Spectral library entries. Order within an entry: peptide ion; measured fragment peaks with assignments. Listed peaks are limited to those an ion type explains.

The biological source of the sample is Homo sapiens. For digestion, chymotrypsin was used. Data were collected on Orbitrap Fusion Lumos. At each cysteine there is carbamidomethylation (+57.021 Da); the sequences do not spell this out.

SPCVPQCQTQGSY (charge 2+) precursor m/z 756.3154
- m/z=101.07 I=20 label=Imm-Q
- m/z=133.04 I=57 label=Imm-C(cam)
- m/z=136.08 I=54 label=Imm-Y
- m/z=182.08 I=100 label=y1
- m/z=185.09 I=23 label=b2
- m/z=269.11 I=35 label=y2
- m/z=308.12 I=18 label=y3-H2O
- m/z=325.19 I=19 label=internal VPQ
- m/z=345.12 I=69 label=b3
- m/z=386.15 I=18 label=internal PQC
- m/z=416.20 I=30 label=a4
- m/z=436.18 I=17 label=y4-H2O
- m/z=444.19 I=80 label=b4
- m/z=454.19 I=14 label=y4
- m/z=743.32 I=30 label=internal PQCQTQ
- m/z=1050.43 I=21 label=y9-H2O
- m/z=1068.44 I=32 label=y9
Estimated probability: 0.99

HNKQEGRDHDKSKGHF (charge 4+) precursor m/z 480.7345
- m/z=110.07 I=100 label=Imm-H
- m/z=120.08 I=73 label=Imm-F
- m/z=166.09 I=43 label=y1
- m/z=252.11 I=32 label=b2
- m/z=352.20 I=19 label=y6^2
- m/z=428.55 I=20 label=y11^3
- m/z=449.22 I=43 label=b11^3
- m/z=476.24 I=35 label=parent-H2O^4
- m/z=476.48 I=54 label=parent-NH3^4
- m/z=476.73 I=60 label=parent-NH3^4 13C
- m/z=483.23 I=53 label=b8^2
- m/z=551.75 I=14 label=b9^2
- m/z=557.28 I=23 label=y5-H2O
- m/z=575.29 I=36 label=y5
- m/z=585.62 I=73 label=b15^3
- m/z=594.96 I=26 label=y15^3
- m/z=595.29 I=35 label=y15^3 13C
- m/z=609.27 I=38 label=b10^2
- m/z=633.80 I=16 label=y11-NH3^2
- m/z=809.41 I=16 label=b14^2
Estimated probability: 0.99

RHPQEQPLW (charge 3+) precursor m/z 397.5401
- m/z=101.07 I=14 label=Imm-Q
- m/z=110.07 I=7 label=Imm-H
- m/z=112.09 I=3 label=Imm-R-NH3
- m/z=129.11 I=2 label=a1
- m/z=159.09 I=22 label=Imm-W
- m/z=187.09 I=2 label=y1-H2O
- m/z=198.12 I=2 label=internal PQ-CO
- m/z=205.10 I=33 label=y1
- m/z=226.12 I=13 label=internal PQ
- m/z=240.10 I=3 label=internal QE-H2O
- m/z=258.11 I=5 label=internal QE
- m/z=260.14 I=19 label=b4^2
- m/z=266.17 I=5 label=a2
- m/z=277.14 I=6 label=b2-NH3
- m/z=294.17 I=54 label=b2
- m/z=315.66 I=2 label=b5-H2O^2
- m/z=324.67 I=36 label=b5^2
- m/z=355.16 I=7 label=internal PQE
- m/z=363.23 I=3 label=a3
- m/z=379.69 I=5 label=b6-H2O^2
- m/z=380.18 I=14 label=b6-NH3^2
- m/z=388.69 I=100 label=b6^2
- m/z=391.22 I=3 label=b3
- m/z=437.22 I=6 label=b7^2
- m/z=483.22 I=21 label=internal PQEQ
- m/z=491.29 I=3 label=a4
- m/z=519.28 I=12 label=b4
- m/z=620.33 I=5 label=a5
- m/z=648.32 I=35 label=b5
- m/z=748.39 I=9 label=a6
- m/z=759.35 I=3 label=b6-NH3
- m/z=776.38 I=50 label=b6
Estimated probability: 0.99

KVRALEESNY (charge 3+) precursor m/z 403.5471
- m/z=102.06 I=19 label=Imm-E
- m/z=136.08 I=100 label=Imm-Y
- m/z=182.08 I=40 label=y1
- m/z=276.19 I=6 label=b5-NH3^2
- m/z=284.70 I=8 label=b5^2
- m/z=340.22 I=6 label=b6-H2O^2
- m/z=340.71 I=13 label=b6-NH3^2
- m/z=349.22 I=24 label=b6^2
- m/z=405.23 I=12 label=b7-NH3^2
- m/z=413.74 I=25 label=b7^2
- m/z=448.25 I=15 label=b8-H2O^2
- m/z=457.26 I=15 label=b8^2
- m/z=470.27 I=4 label=internal RALE
- m/z=505.77 I=8 label=b9-NH3^2
- m/z=514.28 I=5 label=b9^2
- m/z=551.36 I=5 label=b5-NH3
- m/z=568.39 I=7 label=b5
- m/z=680.41 I=9 label=b6-NH3
- m/z=697.44 I=17 label=b6
- m/z=826.48 I=11 label=b7
- m/z=895.50 I=10 label=b8-H2O
Estimated probability: 0.99